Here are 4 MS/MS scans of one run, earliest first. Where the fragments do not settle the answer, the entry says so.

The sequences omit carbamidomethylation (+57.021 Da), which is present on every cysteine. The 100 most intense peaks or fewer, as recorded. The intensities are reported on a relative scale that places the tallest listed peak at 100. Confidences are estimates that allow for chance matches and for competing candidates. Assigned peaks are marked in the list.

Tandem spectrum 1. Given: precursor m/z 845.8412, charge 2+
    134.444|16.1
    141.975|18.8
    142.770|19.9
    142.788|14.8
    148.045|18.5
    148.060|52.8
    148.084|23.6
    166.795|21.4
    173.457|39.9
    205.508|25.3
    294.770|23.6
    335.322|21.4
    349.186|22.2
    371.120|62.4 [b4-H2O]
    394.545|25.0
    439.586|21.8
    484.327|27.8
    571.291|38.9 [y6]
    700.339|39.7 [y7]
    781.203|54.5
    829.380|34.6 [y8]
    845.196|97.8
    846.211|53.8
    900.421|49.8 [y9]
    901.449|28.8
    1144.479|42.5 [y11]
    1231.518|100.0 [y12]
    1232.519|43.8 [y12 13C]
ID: ESDGASDEAEESGSQGK(+8) (0.90)
Formula: C57[13C]6H99N17[15N]2O35
Precursor mass error: -0.9 ppm

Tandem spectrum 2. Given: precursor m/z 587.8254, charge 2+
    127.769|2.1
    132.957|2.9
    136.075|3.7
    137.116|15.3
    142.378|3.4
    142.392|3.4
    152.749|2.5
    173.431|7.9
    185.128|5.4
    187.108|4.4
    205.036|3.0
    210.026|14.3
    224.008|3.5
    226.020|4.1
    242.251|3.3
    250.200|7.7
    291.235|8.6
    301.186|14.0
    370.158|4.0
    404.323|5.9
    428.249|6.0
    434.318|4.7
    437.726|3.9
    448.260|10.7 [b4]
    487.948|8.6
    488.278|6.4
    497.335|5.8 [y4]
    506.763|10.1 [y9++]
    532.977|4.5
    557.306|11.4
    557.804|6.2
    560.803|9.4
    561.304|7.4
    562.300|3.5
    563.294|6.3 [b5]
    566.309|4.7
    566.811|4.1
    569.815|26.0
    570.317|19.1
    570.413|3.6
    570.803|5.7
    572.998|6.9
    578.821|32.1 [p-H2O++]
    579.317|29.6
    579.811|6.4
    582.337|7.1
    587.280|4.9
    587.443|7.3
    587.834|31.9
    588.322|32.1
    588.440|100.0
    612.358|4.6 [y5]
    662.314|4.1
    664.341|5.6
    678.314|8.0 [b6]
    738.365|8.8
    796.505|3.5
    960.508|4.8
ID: R(+6)GLDDDR(+6)GPR(+6) (0.35)

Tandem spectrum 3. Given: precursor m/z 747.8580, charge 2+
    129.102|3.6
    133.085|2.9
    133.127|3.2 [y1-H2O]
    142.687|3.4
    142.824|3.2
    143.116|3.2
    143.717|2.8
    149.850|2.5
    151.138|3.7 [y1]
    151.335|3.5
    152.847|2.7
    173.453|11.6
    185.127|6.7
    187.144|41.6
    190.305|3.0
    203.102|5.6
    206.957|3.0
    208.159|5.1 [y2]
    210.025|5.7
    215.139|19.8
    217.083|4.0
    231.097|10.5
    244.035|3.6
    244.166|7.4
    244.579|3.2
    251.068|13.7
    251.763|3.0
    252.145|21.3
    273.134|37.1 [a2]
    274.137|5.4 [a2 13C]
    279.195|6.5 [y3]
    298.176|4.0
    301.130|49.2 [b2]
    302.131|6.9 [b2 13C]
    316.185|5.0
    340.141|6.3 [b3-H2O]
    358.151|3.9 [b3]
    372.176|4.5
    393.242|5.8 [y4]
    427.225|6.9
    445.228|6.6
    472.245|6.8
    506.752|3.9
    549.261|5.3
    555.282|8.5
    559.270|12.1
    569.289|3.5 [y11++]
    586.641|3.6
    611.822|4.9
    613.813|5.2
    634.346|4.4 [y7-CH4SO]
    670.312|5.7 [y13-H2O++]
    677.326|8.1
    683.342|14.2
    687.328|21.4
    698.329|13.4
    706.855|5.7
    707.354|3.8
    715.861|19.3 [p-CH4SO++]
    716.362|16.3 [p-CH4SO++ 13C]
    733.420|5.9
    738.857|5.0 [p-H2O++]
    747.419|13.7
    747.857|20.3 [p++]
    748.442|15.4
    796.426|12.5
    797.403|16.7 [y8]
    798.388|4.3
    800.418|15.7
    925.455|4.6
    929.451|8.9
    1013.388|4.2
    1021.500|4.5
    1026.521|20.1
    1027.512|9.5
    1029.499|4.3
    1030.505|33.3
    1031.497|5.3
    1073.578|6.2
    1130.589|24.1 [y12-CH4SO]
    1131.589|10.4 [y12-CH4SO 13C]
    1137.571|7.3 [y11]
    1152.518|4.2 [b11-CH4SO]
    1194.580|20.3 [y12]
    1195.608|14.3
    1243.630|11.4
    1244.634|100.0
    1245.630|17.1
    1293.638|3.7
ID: HYGPGWVSM(ox)ANAGK(+4) (0.98)
Formula: C66H91[2H]4N19O19S
Precursor mass error: -0.6 ppm

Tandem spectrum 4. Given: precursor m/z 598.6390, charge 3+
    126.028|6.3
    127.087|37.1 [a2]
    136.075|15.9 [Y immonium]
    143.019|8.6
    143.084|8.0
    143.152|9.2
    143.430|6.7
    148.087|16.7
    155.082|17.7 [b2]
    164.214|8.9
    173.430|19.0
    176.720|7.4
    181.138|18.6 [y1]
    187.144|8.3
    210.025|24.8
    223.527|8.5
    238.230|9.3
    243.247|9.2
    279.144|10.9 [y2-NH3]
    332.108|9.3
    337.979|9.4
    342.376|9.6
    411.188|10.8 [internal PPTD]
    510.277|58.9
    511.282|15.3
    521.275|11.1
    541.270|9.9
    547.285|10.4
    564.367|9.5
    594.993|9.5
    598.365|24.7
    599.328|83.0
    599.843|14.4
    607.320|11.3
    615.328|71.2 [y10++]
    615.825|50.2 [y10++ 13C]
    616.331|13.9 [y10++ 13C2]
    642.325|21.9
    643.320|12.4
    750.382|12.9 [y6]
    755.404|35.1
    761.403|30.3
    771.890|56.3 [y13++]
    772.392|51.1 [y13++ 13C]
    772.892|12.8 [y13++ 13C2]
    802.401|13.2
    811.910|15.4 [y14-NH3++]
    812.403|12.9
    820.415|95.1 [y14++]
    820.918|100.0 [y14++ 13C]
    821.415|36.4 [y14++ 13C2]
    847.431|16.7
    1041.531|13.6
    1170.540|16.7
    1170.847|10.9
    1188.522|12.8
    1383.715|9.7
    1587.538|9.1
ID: GPPPTDPYGR(+6)PPPYDR(+6) (0.85)
Formula: C69[13C]12H116N22O24
Precursor mass error: +0.9 ppm

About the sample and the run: The sample was taken from Homo sapiens. The digestion used trypsin. Which instrument and fragmentation? Orbitrap Fusion and HCD.